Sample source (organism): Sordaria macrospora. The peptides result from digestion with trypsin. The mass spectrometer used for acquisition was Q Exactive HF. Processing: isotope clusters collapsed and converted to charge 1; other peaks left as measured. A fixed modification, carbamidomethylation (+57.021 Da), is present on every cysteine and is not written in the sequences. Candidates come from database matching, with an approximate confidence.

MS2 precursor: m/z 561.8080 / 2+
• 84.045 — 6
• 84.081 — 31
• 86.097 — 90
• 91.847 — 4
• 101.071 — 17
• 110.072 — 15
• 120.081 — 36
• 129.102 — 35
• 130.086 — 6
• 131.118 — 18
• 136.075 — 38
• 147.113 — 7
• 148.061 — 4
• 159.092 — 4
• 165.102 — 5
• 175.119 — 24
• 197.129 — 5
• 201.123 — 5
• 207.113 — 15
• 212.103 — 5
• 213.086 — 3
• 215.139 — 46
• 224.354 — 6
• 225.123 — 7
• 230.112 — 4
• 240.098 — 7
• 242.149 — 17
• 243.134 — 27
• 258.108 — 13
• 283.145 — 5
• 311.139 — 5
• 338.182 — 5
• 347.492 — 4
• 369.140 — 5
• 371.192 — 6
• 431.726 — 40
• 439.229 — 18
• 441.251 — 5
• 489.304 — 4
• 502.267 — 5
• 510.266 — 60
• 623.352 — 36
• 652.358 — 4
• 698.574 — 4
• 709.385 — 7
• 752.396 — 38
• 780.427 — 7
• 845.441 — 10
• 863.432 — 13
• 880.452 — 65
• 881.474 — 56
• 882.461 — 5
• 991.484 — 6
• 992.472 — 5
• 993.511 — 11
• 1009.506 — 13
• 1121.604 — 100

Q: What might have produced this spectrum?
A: LQTAGYGTALK, probability 90%

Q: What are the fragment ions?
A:
- imm Q-NH3, 84.045
- imm K-NH3, 84.081
- imm L/I, 86.097
- imm Q, 101.071
- y1-H2O+, 129.102
- y1-NH3+, 130.086
- imm Y, 136.075
- y1+, 147.113
- internal TAG-H2O, 212.103
- b2-NH3+, 225.123
- internal TAG, 230.112
- b2+, 242.149
- y5+, 489.304
- y6+, 652.358
- y7+, 709.385
- y8+, 780.427
- b9+, 863.432
- y9+, 881.474

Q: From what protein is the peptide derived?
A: Endoplasmic oxidoreductin-1 (SMACR_04971, A0A8S8ZFU4), residues 426 to 436.